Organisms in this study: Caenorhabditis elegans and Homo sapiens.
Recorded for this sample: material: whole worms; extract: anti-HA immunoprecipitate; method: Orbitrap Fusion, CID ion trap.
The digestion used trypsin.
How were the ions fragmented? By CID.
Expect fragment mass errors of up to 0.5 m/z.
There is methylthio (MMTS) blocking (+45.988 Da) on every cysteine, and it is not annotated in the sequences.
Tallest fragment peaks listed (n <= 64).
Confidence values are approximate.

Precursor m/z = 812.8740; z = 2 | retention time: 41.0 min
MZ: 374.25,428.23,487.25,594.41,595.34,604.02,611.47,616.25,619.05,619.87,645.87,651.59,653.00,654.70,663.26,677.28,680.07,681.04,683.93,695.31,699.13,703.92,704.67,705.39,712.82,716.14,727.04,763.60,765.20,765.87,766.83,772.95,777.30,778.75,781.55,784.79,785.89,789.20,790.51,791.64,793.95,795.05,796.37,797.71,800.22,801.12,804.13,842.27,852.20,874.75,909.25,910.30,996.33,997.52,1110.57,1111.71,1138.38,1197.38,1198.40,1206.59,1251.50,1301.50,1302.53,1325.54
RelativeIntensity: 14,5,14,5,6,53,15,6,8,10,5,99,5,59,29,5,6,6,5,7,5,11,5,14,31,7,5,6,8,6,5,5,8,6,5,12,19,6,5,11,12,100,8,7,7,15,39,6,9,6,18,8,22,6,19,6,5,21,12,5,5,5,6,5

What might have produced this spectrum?
* VTVQSNSGSCEIQAR (confidence 0.99)

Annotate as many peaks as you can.
y3 374.25; b4 428.23; y4 487.25; y5 616.25; y12 2+ 663.26; b7-NH3 699.13; y13-H2O 2+ 703.92; y13 2+ 712.82; b7 716.14; y6 765.20; precursor-H2O 2+ 804.13; b9-H2O 842.27; y7 852.20; y8 909.25; y8 iso1 910.30; y9 996.33; y9 iso1 997.52; y10 1110.57; y10 iso1 1111.71; b11 1138.38; y11 1197.38; y11 iso1 1198.40; b12 1251.50; y12 1325.54

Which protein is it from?
C-type LECtin (hrg-11.3, G5ECR0, Caenorhabditis elegans), residues 1272 to 1286.

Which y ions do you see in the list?
y3, y4, y5, y6, y7, y8, y9, y10, y11, y12 and y13.

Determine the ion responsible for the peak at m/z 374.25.
The peak at m/z 374.25 is the ion y3, which here means the last 3 residues (QAR), charge 1+.

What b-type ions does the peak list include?
b4, b7, b11 and b12.